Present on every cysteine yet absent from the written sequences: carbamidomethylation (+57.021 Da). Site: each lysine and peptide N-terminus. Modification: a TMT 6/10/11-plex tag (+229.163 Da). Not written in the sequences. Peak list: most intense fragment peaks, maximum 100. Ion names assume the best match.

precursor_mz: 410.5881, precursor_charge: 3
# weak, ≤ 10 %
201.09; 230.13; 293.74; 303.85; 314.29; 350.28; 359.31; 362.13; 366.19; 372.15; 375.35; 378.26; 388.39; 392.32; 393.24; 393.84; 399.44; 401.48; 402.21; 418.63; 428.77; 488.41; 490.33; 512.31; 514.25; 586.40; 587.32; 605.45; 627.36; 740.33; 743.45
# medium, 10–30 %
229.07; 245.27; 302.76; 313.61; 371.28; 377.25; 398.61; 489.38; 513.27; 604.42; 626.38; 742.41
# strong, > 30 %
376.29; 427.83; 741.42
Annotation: 376.29 [y1+ +K] | 489.38 [y2+ +I] | 245.27 [y2++] | 604.42 [y3+ +D] | 302.76 [y3++] | 513.27 [b3+ +GPE] | 626.38 [b4+ +I] | 313.61 [b4++] | 741.42 [b5+ +D] | 371.28 [b5++] | 427.83 [b6++ +I] | 586.40 [y3-H2O+] | 350.28 [y4-H2O++] | 377.25 [y1+ isotope] | 490.33 [y2+ isotope] | 514.25 [b3+ isotope] | 587.32 [y3-H2O+ isotope] | 605.45 [y3+ isotope] | 627.36 [b4+ isotope] | 742.41 [b5+ isotope]
Peptide: GPEIDIK
Certainty: strong
Mods: only the fixed ones
Molecular formula: C50[13C]8H98N10[15N]2O16
Theoretical neutral mass: 1228.7433 Da
Precursor mass error: -0.7 ppm
Explained intensity: 86%
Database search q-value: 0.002
Stretches of unproven order: G1-E3

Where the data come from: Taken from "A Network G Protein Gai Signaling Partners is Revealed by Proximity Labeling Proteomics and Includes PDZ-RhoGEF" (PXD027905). Species: Homo sapiens. Cleaved with trypsin. Instrument = Orbitrap Fusion; fragmentation = CID. MS2 resolution: low (0.5 m/z tolerance).